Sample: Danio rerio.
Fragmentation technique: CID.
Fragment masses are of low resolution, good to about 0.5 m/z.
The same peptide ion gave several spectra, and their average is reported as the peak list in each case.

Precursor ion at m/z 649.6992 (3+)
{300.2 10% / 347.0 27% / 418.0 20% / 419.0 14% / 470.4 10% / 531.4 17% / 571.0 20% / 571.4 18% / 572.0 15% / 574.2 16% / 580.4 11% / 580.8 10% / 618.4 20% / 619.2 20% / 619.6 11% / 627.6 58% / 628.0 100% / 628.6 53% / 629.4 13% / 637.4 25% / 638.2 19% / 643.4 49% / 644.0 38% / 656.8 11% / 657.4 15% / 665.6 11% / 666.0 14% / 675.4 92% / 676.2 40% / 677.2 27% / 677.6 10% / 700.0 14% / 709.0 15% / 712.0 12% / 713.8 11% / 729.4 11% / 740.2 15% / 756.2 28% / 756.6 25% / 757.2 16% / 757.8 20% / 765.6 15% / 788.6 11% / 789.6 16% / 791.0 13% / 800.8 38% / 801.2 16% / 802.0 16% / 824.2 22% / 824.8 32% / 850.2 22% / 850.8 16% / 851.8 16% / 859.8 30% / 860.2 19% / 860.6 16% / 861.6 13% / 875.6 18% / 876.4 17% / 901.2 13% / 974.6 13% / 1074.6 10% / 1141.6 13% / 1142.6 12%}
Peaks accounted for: {"b12-H2O++": 628.0, "y7 or y13++": 675.4, "precursor-H2O+++": 644.0, "b16++": 800.8, "y16++": 824.8, "y17++": 859.8, "y3": 347.0, "y6": 618.4, "y4": 418.0, "b11-H2O++": 571.4, "y9": 875.6, "y5": 531.4, "b15++": 765.6, "b14++": 709.0, "b18++": 901.2, "b13++": 665.6, "b11++": 580.4, "b3": 300.2}
Sequences that fit: {"DLAAVQM[Oxidation]TLLSLGSLAVTK": 0.99}
PTMs: oxidation on M7 | Backbone bonds with an ion: 9 of 18 | Order not shown by the fragments: D1-L2, A4-L10, L12-G13, V17-T18